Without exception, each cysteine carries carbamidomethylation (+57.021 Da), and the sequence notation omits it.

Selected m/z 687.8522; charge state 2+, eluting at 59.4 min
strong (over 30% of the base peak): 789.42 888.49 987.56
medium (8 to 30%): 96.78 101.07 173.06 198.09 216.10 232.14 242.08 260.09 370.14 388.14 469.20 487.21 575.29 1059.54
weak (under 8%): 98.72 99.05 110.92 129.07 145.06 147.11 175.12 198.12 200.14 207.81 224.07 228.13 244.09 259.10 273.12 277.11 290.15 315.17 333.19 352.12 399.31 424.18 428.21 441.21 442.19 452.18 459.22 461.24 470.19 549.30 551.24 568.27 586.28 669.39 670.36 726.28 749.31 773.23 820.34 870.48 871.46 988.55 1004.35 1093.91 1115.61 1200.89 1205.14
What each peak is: y1 +R = 175.12, y3 +GT = 333.19, y4 +Q = 461.24, y5 +N = 575.29, y7 +TL = 789.42, y8 +V = 888.49, y9 +V = 987.56, y10 +Q = 1115.61, b2 +DG = 173.06, b3 +S = 260.09, b4 +Q = 388.14, b5 +V = 487.21, b6 +V = 586.28, y6-H2O = 670.36, y8-H2O = 870.48, y8-NH3 = 871.46, y10-H2O²⁺ = 549.30, b3-H2O = 242.08, b4-H2O = 370.14, b5-H2O = 469.20, b5-NH3 = 470.19, b6-H2O = 568.27, a2 = 145.06, a5 = 459.22, int(SQ-H2O) = 198.09, int(QV-CO) = 200.14, int(SQ) = 216.10, int(QV) = 228.13, int(GSQ) = 273.12, int(SQV) = 315.17, Q immonium = 101.07
ID: DGSQVVTLNQGTR [0.99]
PTMs: none | Elemental formula: C55H95N19O22 | Monoisotopic mass: 1373.6899 Da | Intensity explained: 76% | Bonds covered: 9 of 12 | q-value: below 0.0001 | From protein: Lipopolysaccharide export system permease protein LptF (lptF, P0AFA0) | Position in protein: 200-212 | Organism: Escherichia coli | Stretches of unproven order: D1-G2, T7-L8, G11-T12

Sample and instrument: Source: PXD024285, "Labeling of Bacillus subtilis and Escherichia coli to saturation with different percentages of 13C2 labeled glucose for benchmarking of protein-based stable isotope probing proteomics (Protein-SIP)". Species in the dataset: Escherichia coli and Bacillus subtilis subsp. subtilis 6051-HGW. Digested with trypsin. Instrument = Q Exactive Plus; fragmentation = HCD.